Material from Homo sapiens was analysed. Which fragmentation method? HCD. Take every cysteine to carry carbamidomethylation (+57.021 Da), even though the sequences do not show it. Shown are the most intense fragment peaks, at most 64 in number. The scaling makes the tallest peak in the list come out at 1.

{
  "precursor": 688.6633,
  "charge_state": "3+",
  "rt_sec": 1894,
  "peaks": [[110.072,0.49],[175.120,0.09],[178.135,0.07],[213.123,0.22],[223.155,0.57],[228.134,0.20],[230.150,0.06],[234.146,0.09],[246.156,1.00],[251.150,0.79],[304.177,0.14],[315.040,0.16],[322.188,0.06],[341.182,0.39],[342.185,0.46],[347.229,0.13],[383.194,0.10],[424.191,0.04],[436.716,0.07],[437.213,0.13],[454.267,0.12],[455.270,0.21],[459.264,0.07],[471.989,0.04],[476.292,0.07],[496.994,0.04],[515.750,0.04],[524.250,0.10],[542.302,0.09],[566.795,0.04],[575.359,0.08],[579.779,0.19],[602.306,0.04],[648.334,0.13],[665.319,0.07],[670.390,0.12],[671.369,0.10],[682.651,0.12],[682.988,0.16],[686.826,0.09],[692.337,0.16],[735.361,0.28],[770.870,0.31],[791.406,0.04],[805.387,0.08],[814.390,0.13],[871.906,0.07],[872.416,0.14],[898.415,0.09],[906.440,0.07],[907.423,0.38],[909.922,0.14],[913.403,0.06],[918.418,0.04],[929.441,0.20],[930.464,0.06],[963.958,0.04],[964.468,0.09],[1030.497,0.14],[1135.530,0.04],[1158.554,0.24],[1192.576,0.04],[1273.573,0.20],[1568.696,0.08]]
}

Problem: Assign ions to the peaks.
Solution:
y1 175.120
y2 246.156
y6 648.334
y7 735.361
y8 872.416
y8^2 436.716
y9 929.441
y10 1030.497
y10^2 515.750
y12 1158.554
y12^2 579.779
y13 1273.573
y14^2 686.826
y16^2 770.870
y17^2 814.390
y18^2 871.906
y19^2 907.423
y20^2 963.958
b2 251.150
b3 322.188
b4 437.213
b5 524.250
b7 692.337
b8 791.406
b9 906.440
b12 1135.530
b13 1192.576
b14^2 665.319
b19^2 909.922
y17-H2O^2 805.387
y19-H2O^2 898.415
b3-H2O 304.177
a2 223.155
parent-H2O^3 682.651
parent-NH3^3 682.988
PAVN[Deamidated] internal 383.194
immonium H 110.072
y20^2+i 964.468

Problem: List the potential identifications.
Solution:
#1 HLADSPAVN[Deamidated]GATGHSSSLDAR (0.99)